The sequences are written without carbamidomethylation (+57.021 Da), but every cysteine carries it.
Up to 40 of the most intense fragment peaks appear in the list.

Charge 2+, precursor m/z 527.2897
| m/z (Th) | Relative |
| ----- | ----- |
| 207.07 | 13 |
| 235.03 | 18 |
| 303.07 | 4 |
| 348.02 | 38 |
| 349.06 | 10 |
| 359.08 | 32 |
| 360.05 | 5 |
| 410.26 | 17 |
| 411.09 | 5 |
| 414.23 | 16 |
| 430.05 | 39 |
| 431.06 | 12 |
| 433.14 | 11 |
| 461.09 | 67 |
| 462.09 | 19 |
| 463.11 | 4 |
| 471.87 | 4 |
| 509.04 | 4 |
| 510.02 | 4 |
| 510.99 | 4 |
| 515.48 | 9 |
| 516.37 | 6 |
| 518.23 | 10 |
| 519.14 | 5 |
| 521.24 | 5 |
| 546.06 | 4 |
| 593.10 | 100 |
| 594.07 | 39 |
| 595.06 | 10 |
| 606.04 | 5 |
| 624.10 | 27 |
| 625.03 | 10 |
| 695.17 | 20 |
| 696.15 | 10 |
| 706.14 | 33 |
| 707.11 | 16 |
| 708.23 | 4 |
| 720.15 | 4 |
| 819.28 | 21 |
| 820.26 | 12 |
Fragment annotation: {"359.08": "y3", "430.05": "y4", "593.10": "y5", "706.14": "y6", "819.28": "y7", "410.26": "y7++", "235.03": "b2", "348.02": "b3", "461.09": "b4", "624.10": "b5", "695.17": "b6", "606.04": "b5-H2O", "433.14": "a4", "518.23": "precursor-H2O++", "360.05": "y3 isotope", "431.06": "y4 isotope", "462.09": "b4 isotope", "594.07": "y5 isotope", "625.03": "b5 isotope", "696.15": "b6 isotope", "707.11": "y6 isotope", "820.26": "y7 isotope"}
Rank 1: SFLIYAPSR (near certain, 99%)
Elemental formula: C50H76N12O13
Monoisotopic mass: 1052.5655 Da
Explained intensity: 83%
Bond coverage: 5 of 8
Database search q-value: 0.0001
Observed mass: 1052.565 Da
Stretches of unproven order: S1-F2, P7-R9

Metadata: The sample was digested using trypsin. Fragmentation mode: CID. MS2 resolution: low (0.5 m/z tolerance).